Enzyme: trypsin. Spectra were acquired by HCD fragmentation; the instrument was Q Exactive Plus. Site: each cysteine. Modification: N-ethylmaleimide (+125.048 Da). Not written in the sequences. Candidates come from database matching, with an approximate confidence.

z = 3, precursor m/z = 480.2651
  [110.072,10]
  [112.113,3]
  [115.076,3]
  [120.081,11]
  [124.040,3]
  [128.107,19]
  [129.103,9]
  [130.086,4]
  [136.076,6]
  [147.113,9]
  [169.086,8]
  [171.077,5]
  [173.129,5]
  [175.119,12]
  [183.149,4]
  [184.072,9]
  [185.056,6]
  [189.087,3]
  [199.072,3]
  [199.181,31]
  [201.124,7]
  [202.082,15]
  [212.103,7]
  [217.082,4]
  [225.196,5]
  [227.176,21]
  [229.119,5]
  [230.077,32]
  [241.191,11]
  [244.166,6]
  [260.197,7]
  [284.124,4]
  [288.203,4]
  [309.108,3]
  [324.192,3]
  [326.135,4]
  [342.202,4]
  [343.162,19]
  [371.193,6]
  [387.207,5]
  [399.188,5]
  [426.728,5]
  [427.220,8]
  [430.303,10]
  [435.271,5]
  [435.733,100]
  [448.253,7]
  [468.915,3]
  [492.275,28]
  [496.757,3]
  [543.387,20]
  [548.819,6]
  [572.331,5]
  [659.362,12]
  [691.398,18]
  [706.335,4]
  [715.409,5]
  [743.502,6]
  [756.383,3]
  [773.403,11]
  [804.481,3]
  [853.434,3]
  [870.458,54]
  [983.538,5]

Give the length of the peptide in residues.
Residue count: 12.

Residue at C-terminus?
Arginine [R].

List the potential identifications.
- NDLLLPNSHFLR (99%)

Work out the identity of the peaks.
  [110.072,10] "imm H"
  [112.113,3] "unassigned"
  [115.076,3] "unassigned"
  [120.081,11] "imm F"
  [124.040,3] "unassigned"
  [128.107,19] "unassigned"
  [129.103,9] "unassigned"
  [130.086,4] "unassigned"
  [136.076,6] "unassigned"
  [147.113,9] "unassigned"
  [169.086,8] "unassigned"
  [171.077,5] "unassigned"
  [173.129,5] "unassigned"
  [175.119,12] "y1"
  [183.149,4] "unassigned"
  [184.072,9] "unassigned"
  [185.056,6] "unassigned"
  [189.087,3] "unassigned"
  [199.072,3] "unassigned"
  [199.181,31] "LL-CO internal"
  [201.124,7] "DL-CO internal"
  [202.082,15] "a2"
  [212.103,7] "PN internal"
  [217.082,4] "unassigned"
  [225.196,5] "unassigned"
  [227.176,21] "LL internal"
  [229.119,5] "DL internal"
  [230.077,32] "b2"
  [241.191,11] "unassigned"
  [244.166,6] "unassigned"
  [260.197,7] "unassigned"
  [284.124,4] "unassigned"
  [288.203,4] "y2"
  [309.108,3] "unassigned"
  [324.192,3] "unassigned"
  [326.135,4] "b3-NH3"
  [342.202,4] "DLL internal"
  [343.162,19] "b3"
  [371.193,6] "unassigned"
  [387.207,5] "y6(2+)"
  [399.188,5] "unassigned"
  [426.728,5] "y7-H2O(2+)"
  [427.220,8] "y7-NH3(2+)"
  [430.303,10] "unassigned"
  [435.271,5] "y3"
  [435.733,100] "y7(2+)"
  [448.253,7] "unassigned"
  [468.915,3] "unassigned"
  [492.275,28] "y8(2+)"
  [496.757,3] "unassigned"
  [543.387,20] "unassigned"
  [548.819,6] "y9(2+)"
  [572.331,5] "y4"
  [659.362,12] "y5"
  [691.398,18] "unassigned"
  [706.335,4] "unassigned"
  [715.409,5] "unassigned"
  [743.502,6] "unassigned"
  [756.383,3] "y6-NH3"
  [773.403,11] "y6"
  [804.481,3] "unassigned"
  [853.434,3] "y7-NH3"
  [870.458,54] "y7"
  [983.538,5] "y8"

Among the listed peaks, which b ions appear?
b2 and b3.